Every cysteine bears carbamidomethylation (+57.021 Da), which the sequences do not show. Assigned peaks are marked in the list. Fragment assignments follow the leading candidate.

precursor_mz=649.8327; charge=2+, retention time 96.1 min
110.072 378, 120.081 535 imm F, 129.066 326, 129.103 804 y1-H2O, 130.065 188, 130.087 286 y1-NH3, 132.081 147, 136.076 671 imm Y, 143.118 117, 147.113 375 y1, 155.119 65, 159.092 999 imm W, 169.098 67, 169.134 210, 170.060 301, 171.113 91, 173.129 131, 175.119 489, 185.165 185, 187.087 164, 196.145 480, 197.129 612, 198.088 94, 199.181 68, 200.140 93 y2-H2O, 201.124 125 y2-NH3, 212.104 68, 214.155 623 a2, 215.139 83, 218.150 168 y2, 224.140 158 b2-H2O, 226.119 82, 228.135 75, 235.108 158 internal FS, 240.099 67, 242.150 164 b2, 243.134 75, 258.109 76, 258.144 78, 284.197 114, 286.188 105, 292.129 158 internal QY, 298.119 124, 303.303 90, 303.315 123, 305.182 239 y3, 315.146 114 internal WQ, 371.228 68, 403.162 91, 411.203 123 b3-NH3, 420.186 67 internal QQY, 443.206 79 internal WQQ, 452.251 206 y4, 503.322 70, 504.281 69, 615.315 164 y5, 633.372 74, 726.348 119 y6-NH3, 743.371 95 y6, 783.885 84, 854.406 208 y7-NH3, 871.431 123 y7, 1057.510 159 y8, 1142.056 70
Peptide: QIWQQYFSAK, probability 99%
Theoretical neutral mass: 1297.6455 Da
Precursor error: +4.1 ppm
Backbone bonds with an ion: 8 of 9
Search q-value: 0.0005
Organism: Mus musculus
Neutral mass: 1297.651 Da

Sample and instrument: Organism(s): Mus musculus. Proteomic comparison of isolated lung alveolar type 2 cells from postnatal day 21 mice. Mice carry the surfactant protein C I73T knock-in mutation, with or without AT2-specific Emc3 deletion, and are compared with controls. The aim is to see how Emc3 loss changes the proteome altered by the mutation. Protease for the digest: trypsin. Peptides were fragmented with HCD and the spectra were recorded on Q Exactive HF.